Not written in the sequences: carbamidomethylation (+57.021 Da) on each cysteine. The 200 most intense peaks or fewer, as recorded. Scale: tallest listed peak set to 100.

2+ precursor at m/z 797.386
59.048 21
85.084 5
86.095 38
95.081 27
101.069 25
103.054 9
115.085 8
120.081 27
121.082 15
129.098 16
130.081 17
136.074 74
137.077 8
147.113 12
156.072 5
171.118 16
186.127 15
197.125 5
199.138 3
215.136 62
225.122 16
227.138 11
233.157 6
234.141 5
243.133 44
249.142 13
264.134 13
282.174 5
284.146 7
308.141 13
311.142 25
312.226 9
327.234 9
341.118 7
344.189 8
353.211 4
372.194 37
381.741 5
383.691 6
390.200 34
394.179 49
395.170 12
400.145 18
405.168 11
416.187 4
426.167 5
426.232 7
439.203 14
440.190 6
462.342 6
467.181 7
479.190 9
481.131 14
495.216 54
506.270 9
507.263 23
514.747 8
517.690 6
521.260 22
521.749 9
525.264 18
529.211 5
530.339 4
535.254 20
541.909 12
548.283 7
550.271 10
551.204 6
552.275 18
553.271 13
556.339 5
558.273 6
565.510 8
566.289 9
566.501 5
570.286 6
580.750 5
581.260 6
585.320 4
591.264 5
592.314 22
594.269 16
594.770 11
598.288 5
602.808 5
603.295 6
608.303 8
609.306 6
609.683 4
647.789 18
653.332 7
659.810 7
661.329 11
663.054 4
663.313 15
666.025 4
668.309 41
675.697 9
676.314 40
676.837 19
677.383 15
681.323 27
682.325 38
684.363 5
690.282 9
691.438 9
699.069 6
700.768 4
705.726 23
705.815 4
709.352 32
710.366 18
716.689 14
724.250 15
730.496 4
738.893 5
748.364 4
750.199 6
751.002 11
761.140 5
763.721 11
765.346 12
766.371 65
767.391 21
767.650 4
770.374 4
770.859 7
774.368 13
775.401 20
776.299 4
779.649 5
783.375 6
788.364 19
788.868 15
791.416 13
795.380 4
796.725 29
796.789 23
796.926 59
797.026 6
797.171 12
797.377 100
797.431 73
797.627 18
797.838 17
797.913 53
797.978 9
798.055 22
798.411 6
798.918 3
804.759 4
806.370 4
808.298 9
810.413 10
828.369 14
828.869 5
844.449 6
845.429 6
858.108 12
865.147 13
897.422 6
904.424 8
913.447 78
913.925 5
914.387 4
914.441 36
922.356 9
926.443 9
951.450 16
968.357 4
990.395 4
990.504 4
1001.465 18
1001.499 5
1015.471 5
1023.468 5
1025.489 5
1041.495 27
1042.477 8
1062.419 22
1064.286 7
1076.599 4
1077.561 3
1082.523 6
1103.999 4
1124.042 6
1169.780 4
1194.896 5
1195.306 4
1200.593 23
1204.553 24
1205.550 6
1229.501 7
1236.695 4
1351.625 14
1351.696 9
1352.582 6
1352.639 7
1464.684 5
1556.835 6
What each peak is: 147.113: y1, 394.179: y3, 495.216: y4, 608.303: y5, 709.352: y6, 766.371: y7, 383.691: y7^2, 913.447: y8, 1041.495: y9, 521.260: y9^2, 1204.553: y10, 1351.625: y11, 676.314: y11^2, 1464.684: y12, 243.133: b2, 390.200: b3, 553.271: b4, 681.323: b5, 1200.593: b10, 748.364: y7-H2O, 1023.468: y9-H2O, 594.269: y10-NH3^2, 225.122: b2-H2O, 372.194: b3-H2O, 535.254: b4-H2O, 663.313: b5-H2O, 1082.523: b9-NH3, 215.136: a2, 788.364: precursor-H2O^2, 797.377: precursor^2, 552.275: int. LFYQ, 86.095: imm(L/I), 101.069: imm(Q), 120.081: imm(F), 136.074: imm(Y), 137.077: imm(Y) 13C, 594.770: y10-NH3^2 13C, 609.306: y5 13C, 788.868: precursor-H2O^2 13C, 1205.550: y10 13C, 1352.639: y11 13C
ID: ELFYQFGTITSCK (confident, 99%)
Molecular formula: C73H108N16O22S | Protein: Polyadenylate-binding protein (L484_027495, W9RY32)

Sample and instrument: The sample comes from Morus alba. Proteins were cut into peptides with trypsin. Fragmentation by CID; spectra measured on 6550 iFunnel Q-TOF LC/MS.